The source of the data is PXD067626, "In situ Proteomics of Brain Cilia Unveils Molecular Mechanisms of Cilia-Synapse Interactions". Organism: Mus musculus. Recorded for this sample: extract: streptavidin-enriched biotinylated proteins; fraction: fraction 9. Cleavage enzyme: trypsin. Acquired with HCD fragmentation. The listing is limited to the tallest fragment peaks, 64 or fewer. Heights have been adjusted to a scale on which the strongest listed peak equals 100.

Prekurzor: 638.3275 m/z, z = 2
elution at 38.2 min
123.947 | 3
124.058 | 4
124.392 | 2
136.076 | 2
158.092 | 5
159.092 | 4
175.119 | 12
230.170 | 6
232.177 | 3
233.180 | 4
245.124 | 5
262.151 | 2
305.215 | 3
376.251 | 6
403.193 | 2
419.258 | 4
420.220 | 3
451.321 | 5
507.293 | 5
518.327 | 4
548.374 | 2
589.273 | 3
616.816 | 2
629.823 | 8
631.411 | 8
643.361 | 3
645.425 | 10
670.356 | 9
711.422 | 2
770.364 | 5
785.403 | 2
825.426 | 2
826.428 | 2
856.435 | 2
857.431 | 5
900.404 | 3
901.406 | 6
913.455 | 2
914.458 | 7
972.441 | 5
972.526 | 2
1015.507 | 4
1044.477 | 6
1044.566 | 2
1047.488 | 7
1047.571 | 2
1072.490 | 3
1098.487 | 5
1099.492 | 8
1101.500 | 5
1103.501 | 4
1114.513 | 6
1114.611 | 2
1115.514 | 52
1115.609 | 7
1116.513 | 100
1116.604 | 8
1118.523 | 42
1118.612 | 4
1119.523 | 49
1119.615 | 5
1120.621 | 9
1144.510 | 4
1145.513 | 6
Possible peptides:
- (+304.21)-AMYWGTSR | highly likely
Modified residues: a TMTpro tag on the N-terminus
Chemical formula: C51[13C]7H87N13[15N]2O15S
Theoretical neutral mass: 1274.6402 Da
Precursor error: +0.2 ppm
Intensity explained: 13%
Bonds covered: 7 of 7
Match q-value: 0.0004
Observed mass: 1274.640 Da
Marked peaks: y1 = 175.119 | b3 = 670.356 | b1 = 376.251 | y2-NH3 = 245.124 | b2 = 507.293 | y1-NH3 = 158.092 | imm(W) = 159.092 | y4 = 420.220 | intact tag = 305.215 | y5-NH3 = 589.273 | y7 = 900.404 | y2 = 262.151 | imm(Y) = 136.076 | b4 = 856.435 | b5 = 913.455 | y4-NH3 = 403.193